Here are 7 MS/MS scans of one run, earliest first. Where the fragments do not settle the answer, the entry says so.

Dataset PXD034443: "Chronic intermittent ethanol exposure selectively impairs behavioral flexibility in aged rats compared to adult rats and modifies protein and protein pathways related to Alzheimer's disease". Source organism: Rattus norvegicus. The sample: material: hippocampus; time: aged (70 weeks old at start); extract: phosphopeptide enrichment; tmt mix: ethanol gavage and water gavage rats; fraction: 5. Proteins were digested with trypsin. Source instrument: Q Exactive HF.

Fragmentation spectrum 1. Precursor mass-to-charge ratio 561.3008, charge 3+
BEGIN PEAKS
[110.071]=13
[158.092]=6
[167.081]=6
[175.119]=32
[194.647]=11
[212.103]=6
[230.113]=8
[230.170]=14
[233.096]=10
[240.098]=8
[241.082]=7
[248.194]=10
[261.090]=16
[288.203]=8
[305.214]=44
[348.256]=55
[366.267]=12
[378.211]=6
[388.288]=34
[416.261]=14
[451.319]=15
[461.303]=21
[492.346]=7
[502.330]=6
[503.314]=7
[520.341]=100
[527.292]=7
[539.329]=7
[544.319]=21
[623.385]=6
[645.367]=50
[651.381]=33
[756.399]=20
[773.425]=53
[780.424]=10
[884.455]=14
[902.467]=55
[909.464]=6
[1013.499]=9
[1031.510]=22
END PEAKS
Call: SK[TMTpro]MEEQTQQIR (0.99)
Elemental formula: C63[13C]7H121N19[15N]2O24S | Theoretical neutral mass: 1680.8790 Da | Observed mass: 1680.881 Da
Assignments: 520.341 = b2 | 902.467 = y7 | 773.425 = y6 | 645.367 = y5 | 305.214 = cleaved tag | 651.381 = b3 | 175.119 = y1 | 1031.510 = y8 | 544.319 = y4 | 756.399 = y6-NH3 | 261.090 = int(ME) | 884.455 = y7-H2O | 416.261 = y3 | 233.096 = int(ME-CO) | 780.424 = b4 | 1013.499 = y8-H2O | 288.203 = y2 | 230.113 = int(QT) | 527.292 = y4-NH3 | 503.314 = b2-NH3 | 492.346 = a2 | 502.330 = b2-H2O | 909.464 = b5 | 158.092 = y1-NH3 | 212.103 = int(QT-H2O) | 623.385 = a3 | 378.211 = y6-H2O^2

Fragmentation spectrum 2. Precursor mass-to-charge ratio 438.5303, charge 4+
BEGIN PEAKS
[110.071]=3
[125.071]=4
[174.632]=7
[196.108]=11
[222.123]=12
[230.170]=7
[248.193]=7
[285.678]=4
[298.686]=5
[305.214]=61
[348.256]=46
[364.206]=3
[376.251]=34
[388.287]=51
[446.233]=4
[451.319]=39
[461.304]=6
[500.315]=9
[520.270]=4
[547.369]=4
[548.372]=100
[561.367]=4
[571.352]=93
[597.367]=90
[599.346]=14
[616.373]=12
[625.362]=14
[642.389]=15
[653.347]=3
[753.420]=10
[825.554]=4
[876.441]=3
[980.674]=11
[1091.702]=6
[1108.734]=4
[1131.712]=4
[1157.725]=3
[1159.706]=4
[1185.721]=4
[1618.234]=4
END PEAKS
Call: [TMTpro]-ATS[Dehydrated]PQK[TMTpro]PK[TMTpro] (0.50) / [TMTpro]-AT[Dehydrated]SPQK[TMTpro]PK[TMTpro] (0.35)
From protein: Myelin-associated oligodendrocyte basic protein (Mobp, Q63327) | Taxon: Rattus norvegicus | Observed mass: 1750.092 Da
Assignments, assuming the first: 548.372 = y2 | 305.214 = cleaved tag | 348.256 = a1 | 451.319 = y1 | 376.251 = b1 | 642.389 = b7-NH3^2 | 625.362 = b4-H2O | 980.674 = y3 | 753.420 = b5-H2O | 1091.702 = y4-NH3 | 1185.721 = b6-H2O | 1108.734 = y4

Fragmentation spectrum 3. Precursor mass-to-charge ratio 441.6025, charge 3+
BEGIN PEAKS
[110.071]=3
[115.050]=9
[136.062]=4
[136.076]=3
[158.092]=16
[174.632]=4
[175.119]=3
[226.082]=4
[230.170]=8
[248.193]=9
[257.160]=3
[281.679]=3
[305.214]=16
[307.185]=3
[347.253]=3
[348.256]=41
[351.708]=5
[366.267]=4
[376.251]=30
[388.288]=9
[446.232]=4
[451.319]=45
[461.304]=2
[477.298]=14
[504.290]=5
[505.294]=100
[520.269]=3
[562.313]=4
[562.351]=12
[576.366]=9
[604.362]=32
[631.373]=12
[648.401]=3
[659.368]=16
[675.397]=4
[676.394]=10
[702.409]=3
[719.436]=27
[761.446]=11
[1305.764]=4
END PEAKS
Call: [TMTpro]-AEVAS[Dehydrated]QK[TMTpro] (0.90)
Elemental formula: C46[13C]14H101N11[15N]4O17 | Theoretical neutral mass: 1321.7851 Da | From protein: Erythrocyte membrane protein band 4.1-like 2 (Epb41l2, A0A0G2K162) | Taxon: Rattus norvegicus | Observed mass: 1321.786 Da
Assignments: 505.294 = b2 | 451.319 = y1 | 348.256 = a1 | 604.362 = b3 | 376.251 = b1 | 719.436 = y4 | 305.214 = cleaved tag | 477.298 = a2 | 631.373 = y3-NH3 | 562.351 = y2-NH3 | 576.366 = a3 | 351.708 = y4-NH3^2 | 675.397 = b4 | 281.679 = y2-NH3^2 | 702.409 = y4-NH3 | 648.401 = y3

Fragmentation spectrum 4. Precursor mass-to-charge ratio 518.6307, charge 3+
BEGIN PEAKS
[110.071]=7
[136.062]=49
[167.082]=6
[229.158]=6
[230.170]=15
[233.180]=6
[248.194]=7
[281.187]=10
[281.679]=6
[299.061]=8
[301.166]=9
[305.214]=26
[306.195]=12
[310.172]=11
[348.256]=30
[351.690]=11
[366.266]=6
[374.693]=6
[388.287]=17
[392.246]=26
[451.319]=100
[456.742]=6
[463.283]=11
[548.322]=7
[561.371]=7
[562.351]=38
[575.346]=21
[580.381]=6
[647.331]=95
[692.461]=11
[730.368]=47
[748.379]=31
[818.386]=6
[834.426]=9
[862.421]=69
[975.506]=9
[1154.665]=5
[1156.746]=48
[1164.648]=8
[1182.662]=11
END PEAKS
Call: [TMTpro]-SAS[Dehydrated]DTNLQK[TMTpro] (0.60) / [TMTpro]-SASD[Dehydrated]TNLQK[TMTpro] (0.20) / [TMTpro]-SASDT[Dehydrated]NLQK[TMTpro] (0.05)
From protein: Similar to CG31653-PA, isoform CRA_a (Bltp3b, A6IFS5) | Taxon: Rattus norvegicus | Observed mass: 1552.870 Da
Assignments, assuming the first: 451.319 = y1 | 647.331 = b4 | 862.421 = b6 | 730.368 = b5-H2O | 562.351 = y2-NH3 | 748.379 = b5 | 305.214 = cleaved tag | 392.246 = b1 | 692.461 = y3 | 463.283 = b2 | 975.506 = b7 | 834.426 = a6 | 561.371 = y2-H2O | 281.679 = y2-NH3^2

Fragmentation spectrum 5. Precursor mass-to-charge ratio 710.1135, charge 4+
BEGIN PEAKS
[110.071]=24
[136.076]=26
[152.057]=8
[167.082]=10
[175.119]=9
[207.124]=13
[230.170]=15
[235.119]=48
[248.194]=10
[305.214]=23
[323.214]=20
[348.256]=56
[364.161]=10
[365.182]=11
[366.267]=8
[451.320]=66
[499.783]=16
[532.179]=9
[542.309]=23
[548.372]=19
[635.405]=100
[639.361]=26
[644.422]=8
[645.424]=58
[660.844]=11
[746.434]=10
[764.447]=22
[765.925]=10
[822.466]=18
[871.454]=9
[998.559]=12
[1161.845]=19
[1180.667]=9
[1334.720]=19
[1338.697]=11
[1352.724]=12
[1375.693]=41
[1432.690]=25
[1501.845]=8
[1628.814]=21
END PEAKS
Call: [TMTpro]-AN[Deamidated]S[Phospho]K[TMTpro]S[Phospho]EGSPVLPHEPSK[TMTpro] (0.60) / none of these (0.40)
Observed mass: 2836.425 Da
Assignments: 635.405 = y3 | 451.320 = y1 | 348.256 = a1 | 235.119 = int(PH) | 1432.690 = b8-H3PO4 | 110.071 = H immonium | 305.214 = cleaved tag | 764.447 = y4 | 1628.814 = b10-H3PO4 | 499.783 = y6^2 | 207.124 = int(PH-CO) | 998.559 = y6 | 746.434 = y4-H2O | 364.161 = int(PHE) | 871.454 = b11-H3PO4^2

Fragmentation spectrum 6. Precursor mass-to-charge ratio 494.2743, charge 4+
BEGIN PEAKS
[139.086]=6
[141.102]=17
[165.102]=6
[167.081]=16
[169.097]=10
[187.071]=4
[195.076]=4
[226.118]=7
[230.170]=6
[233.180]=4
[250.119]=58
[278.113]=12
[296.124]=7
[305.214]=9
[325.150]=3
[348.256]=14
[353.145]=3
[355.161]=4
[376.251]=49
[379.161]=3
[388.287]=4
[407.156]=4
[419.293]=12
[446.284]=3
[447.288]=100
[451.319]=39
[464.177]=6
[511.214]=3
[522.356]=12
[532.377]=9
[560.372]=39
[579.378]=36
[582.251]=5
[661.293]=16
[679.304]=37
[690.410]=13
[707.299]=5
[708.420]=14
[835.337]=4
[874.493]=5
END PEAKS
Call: [TMTpro]-AALPAGEGES[Dehydrated]PEGAK[TMTpro] (0.70) / [TMTpro]-AALPAGEGE[Dehydrated]SPEGAK[TMTpro] (0.10) / [TMTpro]-AALPAGE[Dehydrated]GESPEGAK[TMTpro] (0.05) / none of these (0.15)
From protein: Amphiphysin (Amph, O08838) | Taxon: Rattus norvegicus | Observed mass: 1973.068 Da
Assignments, assuming the first: 447.288 = b2 | 376.251 = b1 | 451.319 = y1 | 560.372 = b3 | 579.378 = y3 | 141.102 = int(PA-CO) | 167.081 = int(S[Dehydrated]P) | 708.420 = y4 | 348.256 = a1 | 690.410 = y4-H2O | 522.356 = y2 | 278.113 = int(ES[Dehydrated]P-H2O) | 419.293 = a2 | 169.097 = int(PA) | 532.377 = a3 | 305.214 = cleaved tag | 296.124 = int(ES[Dehydrated]P) | 226.118 = int(PAG) | 139.086 = int(S[Dehydrated]P-CO) | 874.493 = y6 | 355.161 = int(PAGE) | 187.071 = int(GE) | 353.145 = int(GES[Dehydrated]P)

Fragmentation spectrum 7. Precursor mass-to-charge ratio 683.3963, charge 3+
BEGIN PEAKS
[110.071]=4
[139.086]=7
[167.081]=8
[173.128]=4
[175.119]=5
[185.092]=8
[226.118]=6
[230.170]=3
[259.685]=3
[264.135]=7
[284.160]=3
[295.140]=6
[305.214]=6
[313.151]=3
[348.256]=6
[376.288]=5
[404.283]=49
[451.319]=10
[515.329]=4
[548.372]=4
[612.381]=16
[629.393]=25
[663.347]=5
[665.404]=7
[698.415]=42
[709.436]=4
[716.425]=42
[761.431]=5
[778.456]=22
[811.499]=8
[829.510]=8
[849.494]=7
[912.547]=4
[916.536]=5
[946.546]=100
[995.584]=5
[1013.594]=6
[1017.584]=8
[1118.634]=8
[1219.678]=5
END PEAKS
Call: [TMTpro]-VPQSLTTAPAS[Dehydrated]PPVLQR (0.90)
Elemental formula: C86[13C]7H155N23[15N]2O26 | Theoretical neutral mass: 2047.1751 Da | Observed mass: 2047.167 Da
Assignments: 946.546 = y9 | 404.283 = b1 | 698.415 = b4-H2O | 716.425 = b4 | 629.393 = b3 | 778.456 = y7 | 612.381 = y5 | 1017.584 = y10 | 1118.634 = y11 | 167.081 = int(S[Dehydrated]P) | 829.510 = b5 | 811.499 = b5-H2O | 139.086 = int(S[Dehydrated]P-CO) | 264.135 = int(S[Dehydrated]PP) | 849.494 = y8 | 226.118 = int(PQ) | 295.140 = int(PQS-H2O) | 305.214 = cleaved tag | 1013.594 = b7-H2O | 761.431 = y7-NH3 | 1219.678 = y12 | 175.119 = y1 | 376.288 = a1 | 912.547 = b6-H2O | 709.436 = y6 | 515.329 = y4 | 313.151 = int(PQS)